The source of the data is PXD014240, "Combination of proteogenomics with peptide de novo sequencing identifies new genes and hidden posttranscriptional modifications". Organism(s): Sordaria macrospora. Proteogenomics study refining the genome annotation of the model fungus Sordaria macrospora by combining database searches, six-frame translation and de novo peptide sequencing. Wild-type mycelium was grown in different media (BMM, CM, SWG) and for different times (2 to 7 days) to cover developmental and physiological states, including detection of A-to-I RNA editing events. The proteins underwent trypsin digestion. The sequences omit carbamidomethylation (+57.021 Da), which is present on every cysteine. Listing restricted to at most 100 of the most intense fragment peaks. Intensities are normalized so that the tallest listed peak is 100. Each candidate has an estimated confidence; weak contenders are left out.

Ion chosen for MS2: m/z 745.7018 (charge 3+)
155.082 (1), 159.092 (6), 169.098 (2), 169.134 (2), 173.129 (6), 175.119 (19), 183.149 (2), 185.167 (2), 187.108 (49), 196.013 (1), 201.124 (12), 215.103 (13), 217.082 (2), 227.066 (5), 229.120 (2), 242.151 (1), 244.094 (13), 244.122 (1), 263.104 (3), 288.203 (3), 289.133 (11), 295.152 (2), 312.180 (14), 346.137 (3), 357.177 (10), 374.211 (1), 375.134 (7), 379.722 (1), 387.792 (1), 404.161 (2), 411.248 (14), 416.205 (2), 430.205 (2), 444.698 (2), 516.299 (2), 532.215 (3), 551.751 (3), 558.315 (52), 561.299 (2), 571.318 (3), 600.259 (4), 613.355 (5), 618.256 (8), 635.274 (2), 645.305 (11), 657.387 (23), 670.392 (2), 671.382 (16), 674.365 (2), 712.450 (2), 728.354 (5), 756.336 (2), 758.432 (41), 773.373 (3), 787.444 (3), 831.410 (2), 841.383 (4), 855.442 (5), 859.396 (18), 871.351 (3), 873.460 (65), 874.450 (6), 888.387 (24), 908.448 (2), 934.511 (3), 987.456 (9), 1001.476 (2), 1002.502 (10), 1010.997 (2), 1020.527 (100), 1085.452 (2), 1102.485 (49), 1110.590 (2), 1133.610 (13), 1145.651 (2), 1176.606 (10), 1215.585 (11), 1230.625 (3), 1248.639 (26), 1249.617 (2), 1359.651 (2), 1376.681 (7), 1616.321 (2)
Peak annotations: 175.119 -> y1 | 312.180 -> y2 | 411.248 -> y3 | 558.315 -> y4 | 657.387 -> y5 | 758.432 -> y6 | 379.722 -> y6^2 | 873.460 -> y7 | 1020.527 -> y8 | 1133.610 -> y9 | 1248.639 -> y10 | 1010.997 -> y16^2 | 215.103 -> b2 | 375.134 -> b3 | 618.256 -> b5 | 859.396 -> b7 | 430.205 -> b7^2 | 987.456 -> b8 | 1102.485 -> b9 | 551.751 -> b9^2 | 295.152 -> y2-NH3 | 855.442 -> y7-H2O | 1230.625 -> y10-H2O | 841.383 -> b7-H2O | 1085.452 -> b9-NH3 | 187.108 -> a2 | 831.410 -> a7 | 173.129 -> internal-TV-CO | 201.124 -> internal-TV | 217.082 -> internal-DT | 229.120 -> internal-DI | 242.151 -> internal-QI | 244.094 -> internal-DQ | 263.104 -> internal-FD | 289.133 -> internal-CK | 357.177 -> internal-DQI | 404.161 -> internal-CKD | 532.215 -> internal-CKDQ
Match: DVCKDQIQDIFDTVFVHR
Match probability: 99%
Alternative assignments: -
Molecular formula: C98H151N27O31S
Theoretical neutral mass: 2234.0790 Da
Precursor mass error: +2.0 ppm
Share of listed intensity explained: 76%
Protein match: SCD domain-containing protein (SMACR_03947, A0A8S8ZYE5)
Protein positions: 366-383
Protein's organism: Sordaria macrospora
Neutral mass: 2234.084 Da